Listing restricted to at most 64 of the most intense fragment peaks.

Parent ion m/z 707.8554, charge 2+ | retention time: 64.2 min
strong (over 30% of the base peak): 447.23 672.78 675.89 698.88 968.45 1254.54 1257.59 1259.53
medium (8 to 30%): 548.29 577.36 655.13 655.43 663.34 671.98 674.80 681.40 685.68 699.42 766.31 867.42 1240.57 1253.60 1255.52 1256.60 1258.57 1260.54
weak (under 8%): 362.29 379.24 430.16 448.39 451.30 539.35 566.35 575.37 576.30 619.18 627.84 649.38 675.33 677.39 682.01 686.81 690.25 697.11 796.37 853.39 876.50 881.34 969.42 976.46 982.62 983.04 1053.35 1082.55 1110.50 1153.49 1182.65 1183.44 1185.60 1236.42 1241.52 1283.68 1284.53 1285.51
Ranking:
1) [TMTpro]-GWTFGDNASR: 0.99
Modified residues: a TMTpro tag on the N-terminus
Formula: C56[13C]7H92N16[15N]2O19
Mass error: +0.1 ppm
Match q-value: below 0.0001
Protein's organism: Streptomyces formicae
Identified fragments: 968.45 [b(6)], 447.23 [y(4)], 698.88 [precursor-H2O^2], 1240.57 [b(9)], 766.31 [y(7)], 548.29 [b(2)], 867.42 [y(8)], 1153.49 [b(8)], 969.42 [b(6) 13C], 796.37 [b(4)], 619.18 [y(6)], 649.38 [b(3)], 430.16 [y(4)-NH3], 448.39 [y(4) 13C], 362.29 [b(1)], 1082.55 [b(7)], 853.39 [b(5)], 1241.52 [b(9) 13C]

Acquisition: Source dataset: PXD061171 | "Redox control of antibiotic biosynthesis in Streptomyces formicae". Species: Streptomyces formicae. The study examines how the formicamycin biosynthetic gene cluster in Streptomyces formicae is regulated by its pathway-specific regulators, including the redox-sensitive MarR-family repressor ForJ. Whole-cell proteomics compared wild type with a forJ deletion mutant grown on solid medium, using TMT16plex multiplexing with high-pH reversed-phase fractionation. Experimental condition: material: whole-cell biomass; medium: SFM agar; time: 5 days growth. Enzyme: trypsin. Peptides were fragmented with CID and the spectra were recorded on Orbitrap Eclipse. Fragment masses are of low resolution, good to about 0.5 m/z.